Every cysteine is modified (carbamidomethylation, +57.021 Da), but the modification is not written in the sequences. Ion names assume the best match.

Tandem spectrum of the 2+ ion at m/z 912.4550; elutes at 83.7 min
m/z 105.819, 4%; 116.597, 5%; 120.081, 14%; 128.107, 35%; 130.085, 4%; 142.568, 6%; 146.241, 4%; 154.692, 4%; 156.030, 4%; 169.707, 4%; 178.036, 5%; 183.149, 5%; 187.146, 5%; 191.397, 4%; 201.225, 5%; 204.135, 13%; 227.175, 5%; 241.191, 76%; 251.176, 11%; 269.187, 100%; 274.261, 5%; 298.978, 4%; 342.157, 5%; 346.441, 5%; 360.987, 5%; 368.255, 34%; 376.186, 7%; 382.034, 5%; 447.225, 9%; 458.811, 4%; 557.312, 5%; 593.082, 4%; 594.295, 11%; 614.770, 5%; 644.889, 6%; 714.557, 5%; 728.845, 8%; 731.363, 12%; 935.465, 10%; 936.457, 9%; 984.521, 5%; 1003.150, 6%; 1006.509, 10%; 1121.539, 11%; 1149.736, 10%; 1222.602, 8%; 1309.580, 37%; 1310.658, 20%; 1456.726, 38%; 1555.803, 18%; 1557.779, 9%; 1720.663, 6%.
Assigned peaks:
204.14,y2
376.19,y4
447.23,y5
594.30,y6
1309.58,y13
269.19,b2
368.26,b3
130.09,y1-17
251.18,b2-18
128.11,a1
241.19,a2
342.16,internal-GFH
120.08,imm F
Putative peptide: (ac)-LLVFSTDAGFHFAGDGK
Match probability: 90%
Formula: C85H122N20O25; Calculated mass: 1822.8890 Da; Error: +3.5 ppm; Intensity explained: 55%; Bonds covered: 7 of 16; Source protein: Integrin beta-1 (ITGB1, P05556); Location: 273-289; Organism: Homo sapiens

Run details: The specimen is from Homo sapiens. Digest: trypsin. Fragmentation type: HCD.